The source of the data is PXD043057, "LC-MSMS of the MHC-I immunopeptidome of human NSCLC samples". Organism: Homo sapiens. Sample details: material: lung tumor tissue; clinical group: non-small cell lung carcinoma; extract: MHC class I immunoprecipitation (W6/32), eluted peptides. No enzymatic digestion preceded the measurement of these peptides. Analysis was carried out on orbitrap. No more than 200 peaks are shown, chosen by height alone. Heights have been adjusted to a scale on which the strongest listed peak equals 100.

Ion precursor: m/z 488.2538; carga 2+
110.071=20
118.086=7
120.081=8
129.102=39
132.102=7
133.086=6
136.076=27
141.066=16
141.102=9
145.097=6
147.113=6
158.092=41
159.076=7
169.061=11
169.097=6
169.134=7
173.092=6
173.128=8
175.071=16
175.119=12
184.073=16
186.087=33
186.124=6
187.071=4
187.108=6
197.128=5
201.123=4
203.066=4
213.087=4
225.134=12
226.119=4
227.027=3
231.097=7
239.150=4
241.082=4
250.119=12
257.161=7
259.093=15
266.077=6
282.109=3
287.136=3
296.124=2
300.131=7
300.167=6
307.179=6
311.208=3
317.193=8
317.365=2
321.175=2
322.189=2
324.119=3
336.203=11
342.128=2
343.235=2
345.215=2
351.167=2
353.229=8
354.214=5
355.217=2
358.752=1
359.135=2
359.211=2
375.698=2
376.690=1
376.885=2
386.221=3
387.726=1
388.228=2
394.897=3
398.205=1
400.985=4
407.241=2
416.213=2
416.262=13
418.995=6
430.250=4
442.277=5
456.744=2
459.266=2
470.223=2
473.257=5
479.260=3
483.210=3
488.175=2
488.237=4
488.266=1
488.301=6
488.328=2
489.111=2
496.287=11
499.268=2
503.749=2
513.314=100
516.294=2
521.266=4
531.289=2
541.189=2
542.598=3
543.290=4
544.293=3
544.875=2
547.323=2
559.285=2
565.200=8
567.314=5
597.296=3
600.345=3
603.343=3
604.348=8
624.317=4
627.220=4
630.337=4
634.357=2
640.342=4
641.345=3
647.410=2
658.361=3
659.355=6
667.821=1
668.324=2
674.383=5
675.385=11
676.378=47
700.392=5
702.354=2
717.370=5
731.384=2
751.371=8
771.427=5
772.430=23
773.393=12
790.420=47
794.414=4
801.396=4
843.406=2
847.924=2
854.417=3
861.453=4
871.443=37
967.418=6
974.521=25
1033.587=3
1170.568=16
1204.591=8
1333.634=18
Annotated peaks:
m/z 317.193: y3
m/z 416.262: y4
m/z 513.314: y5
m/z 257.161: y5^2
m/z 676.378: y6
m/z 790.420: y7
m/z 861.453: y8
m/z 186.087: b2
m/z 300.131: b3
m/z 300.167: y3-NH3
m/z 496.287: y5-NH3
m/z 659.355: y6-NH3
m/z 773.393: y7-NH3
m/z 169.061: b2-NH3
m/z 158.092: a2
m/z 353.229: int. PVR
m/z 516.294: int. YPVR
m/z 136.076: imm. Y
Peptide call: NANYPVRAA
Conf.: very high, 99%
Competing matches: nothing close
Modified residues: none; Precursor mass error: -0.3 ppm; Cleavages seen: 6 of 8; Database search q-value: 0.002; Protein match: Unconventional myosin-Ie (MYO1E, Q12965); Residues: 947-955; Observed mass: 974.493 Da; Residues whose order the peaks leave open: R7-A9